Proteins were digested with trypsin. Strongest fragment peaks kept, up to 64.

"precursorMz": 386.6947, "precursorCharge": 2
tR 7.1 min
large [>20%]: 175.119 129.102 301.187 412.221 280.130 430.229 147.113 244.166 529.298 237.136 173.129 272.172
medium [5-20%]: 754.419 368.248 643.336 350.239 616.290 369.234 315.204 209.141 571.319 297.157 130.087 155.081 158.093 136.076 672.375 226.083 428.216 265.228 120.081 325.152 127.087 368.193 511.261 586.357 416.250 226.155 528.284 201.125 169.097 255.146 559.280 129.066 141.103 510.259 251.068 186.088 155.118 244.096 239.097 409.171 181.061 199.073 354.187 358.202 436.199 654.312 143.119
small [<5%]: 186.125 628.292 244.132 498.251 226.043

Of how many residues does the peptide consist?
Peptide length = 7 residues.

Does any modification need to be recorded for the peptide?
Yes. Mods: deamidation on Q4.

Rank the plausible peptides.
ENVQ(+0.98)GPK [0.99]

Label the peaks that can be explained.
| m/z | ion |
|---|---|
| 129.102 | y1-H2O |
| 301.187 | y3 |
| 412.221 | y4-H2O |
| 430.229 | y4 |
| 147.113 | y1 |
| 244.166 | y2 |
| 529.298 | y5 |
| 643.336 | y6 |
| 130.087 | y1-NH3 |
| 226.083 | b2-H2O |
| 325.152 | b3-H2O |
| 226.155 | y2-H2O |

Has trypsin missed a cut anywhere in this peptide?
No.

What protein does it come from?
Laminin subunit alpha-5 (LAMA5, O15230), residues 1600 to 1606.

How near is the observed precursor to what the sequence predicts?
The calculated m/z is 386.6954, so the error is -1.9 ppm.